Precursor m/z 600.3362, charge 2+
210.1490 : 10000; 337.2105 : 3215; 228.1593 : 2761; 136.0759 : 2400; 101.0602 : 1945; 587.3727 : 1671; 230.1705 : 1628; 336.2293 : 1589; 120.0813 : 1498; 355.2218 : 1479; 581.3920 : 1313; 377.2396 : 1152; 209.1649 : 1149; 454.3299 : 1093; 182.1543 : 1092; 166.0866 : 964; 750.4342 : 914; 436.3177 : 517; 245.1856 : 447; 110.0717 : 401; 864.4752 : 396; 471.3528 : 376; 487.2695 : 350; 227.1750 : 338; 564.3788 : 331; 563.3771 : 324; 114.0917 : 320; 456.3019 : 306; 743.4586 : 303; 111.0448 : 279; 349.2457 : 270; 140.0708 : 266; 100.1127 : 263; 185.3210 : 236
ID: [TMT6plex]-FPLYNLGF
Confidence in the match: 99%
Lower-ranked matches: none
Calculated mass: 1198.6589 Da | Share of listed intensity explained: 26% | Cleavages seen: 5 of 7 | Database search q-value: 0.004 | Termini: one end was not made by the enzyme
Marked peaks: 120.0813 immonium F; 136.0759 immonium Y; 166.0866 y1; 230.1705 cleaved tag; 349.2457 a1; 377.2396 b1; 587.3727 b3; 750.4342 b4; 864.4752 b5

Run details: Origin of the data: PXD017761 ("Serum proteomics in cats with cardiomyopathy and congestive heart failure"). Organism of origin: Felis catus. Recorded for this sample: material: serum. The digesting enzyme was trypsin. Data acquired on Q Exactive.